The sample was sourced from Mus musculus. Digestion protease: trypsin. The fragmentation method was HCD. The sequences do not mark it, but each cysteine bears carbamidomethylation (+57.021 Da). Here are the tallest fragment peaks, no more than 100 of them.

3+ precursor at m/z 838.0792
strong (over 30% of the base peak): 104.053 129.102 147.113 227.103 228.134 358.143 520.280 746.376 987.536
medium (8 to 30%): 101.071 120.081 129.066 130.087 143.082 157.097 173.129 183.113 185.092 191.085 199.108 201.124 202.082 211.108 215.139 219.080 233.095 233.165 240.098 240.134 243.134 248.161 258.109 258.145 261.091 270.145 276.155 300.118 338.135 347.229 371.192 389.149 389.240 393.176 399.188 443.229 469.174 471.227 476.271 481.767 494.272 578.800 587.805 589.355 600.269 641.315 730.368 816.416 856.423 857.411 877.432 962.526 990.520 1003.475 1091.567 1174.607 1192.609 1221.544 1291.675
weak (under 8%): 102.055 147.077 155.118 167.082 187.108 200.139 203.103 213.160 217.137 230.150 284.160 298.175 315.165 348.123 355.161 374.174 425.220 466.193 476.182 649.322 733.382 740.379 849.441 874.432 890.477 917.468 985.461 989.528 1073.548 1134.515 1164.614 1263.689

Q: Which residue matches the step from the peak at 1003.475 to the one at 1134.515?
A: That is a gap of 131.040, so it matches methionine (M) (residue mass 131.040).

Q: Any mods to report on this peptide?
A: No, none.

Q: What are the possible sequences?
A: GSINAMRFLTTVSMEQPEMLEK - near certain, 99%

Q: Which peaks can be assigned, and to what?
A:
mz,ion
101.07,immonium Q
102.06,immonium E
104.05,immonium M
120.08,immonium F
129.10,y1-H2O
130.09,y1-NH3
147.11,y1
173.13,internal SI-CO
183.11,internal SI-H2O
185.09,internal TT-H2O
187.11,internal VS
191.09,internal SM-CO
199.11,internal PE-CO
200.14,internal IN-CO
201.12,internal SI
203.10,internal TT
215.14,internal LT
219.08,internal SM
227.10,internal PE
228.13,internal IN
230.15,a3
233.10,internal ME-CO
240.10,internal EQ-H2O
240.13,b3-H2O
243.13,internal LE
258.11,internal EQ
258.15,b3
261.09,internal ME
276.16,y2
315.17,internal SIN
348.12,internal SME
355.16,b4-NH3
358.14,internal PEM
374.17,internal EML
389.15,internal MEQ
389.24,y3
443.23,b5
471.23,internal PEML
476.18,internal SMEQ
520.28,y4
587.81,b11-H2O 2+
600.27,internal PEMLE
649.32,y5
730.37,b7
746.38,y6
849.44,a8
856.42,y7-H2O
857.41,y7-NH3
874.43,y7
877.43,b8
962.53,a9
985.46,y8-H2O
990.52,b9
1003.48,y8
1073.55,b10-H2O
1091.57,b10
1134.52,y9
1164.61,a11
1174.61,b11-H2O
1192.61,b11
1221.54,y10
1263.69,a12
1291.68,b12

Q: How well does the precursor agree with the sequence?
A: Using the theoretical m/z of 838.0797, one obtains an error of -0.5 ppm.

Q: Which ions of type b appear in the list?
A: b3, b5, b7, b8, b9, b10, b11 and b12.